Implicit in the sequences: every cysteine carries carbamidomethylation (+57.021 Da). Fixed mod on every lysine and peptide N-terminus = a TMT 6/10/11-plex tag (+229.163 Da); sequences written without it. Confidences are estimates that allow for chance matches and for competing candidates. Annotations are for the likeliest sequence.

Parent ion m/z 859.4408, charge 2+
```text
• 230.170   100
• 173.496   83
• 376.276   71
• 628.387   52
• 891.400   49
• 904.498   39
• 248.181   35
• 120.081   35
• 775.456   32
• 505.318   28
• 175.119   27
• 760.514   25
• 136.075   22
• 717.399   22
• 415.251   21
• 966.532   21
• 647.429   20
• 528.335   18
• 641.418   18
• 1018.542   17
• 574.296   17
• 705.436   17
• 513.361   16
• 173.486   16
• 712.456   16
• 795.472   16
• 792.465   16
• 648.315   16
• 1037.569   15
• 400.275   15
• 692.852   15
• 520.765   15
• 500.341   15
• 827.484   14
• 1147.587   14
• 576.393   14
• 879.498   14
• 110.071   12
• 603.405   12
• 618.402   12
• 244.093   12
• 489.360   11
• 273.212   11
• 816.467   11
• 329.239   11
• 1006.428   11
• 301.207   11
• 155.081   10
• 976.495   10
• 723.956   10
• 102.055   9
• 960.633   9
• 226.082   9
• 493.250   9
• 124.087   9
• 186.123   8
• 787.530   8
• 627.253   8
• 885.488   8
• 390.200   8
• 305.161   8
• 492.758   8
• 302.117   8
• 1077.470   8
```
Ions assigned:
102.055,E immonium
120.081,F immonium
136.075,Y immonium
175.119,y_1
230.170,cleaved tag
273.212,a_1
301.207,b_1
305.161,y_2-NH3
415.251,b_2
500.341,a_3
528.335,b_3
641.418,b_4
648.315,y_4
712.456,b_5
827.484,b_6
891.400,y_6
1006.428,y_7
1077.470,y_8
Assignment: ANLLAN[Deamidated]NEYYFR
ID confidence: high, 99%
Modifications: deamidation on N6 | Chemical formula: C76[13C]4H117N18[15N]O23 | Mass error: -0.2 ppm | Explained intensity: 33% | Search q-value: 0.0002 | Residues the ladder does not order: N7-E8, Y9-F11

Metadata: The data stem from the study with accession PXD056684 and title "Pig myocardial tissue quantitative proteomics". Source organism: Sus scrofa domesticus. Myocardial proteins were digested with trypsin on 30K filters and labelled with TMT10plex. Peptides were separated on a 50 cm C18 nano-column with a 300 min gradient and analysed on an Orbitrap Fusion by DDA with HCD fragmentation. Recorded for this sample: strain: Large White; material: myocardial tissue. Digestion of the proteins employed trypsin. Spectra were recorded on Orbitrap Fusion using HCD fragmentation.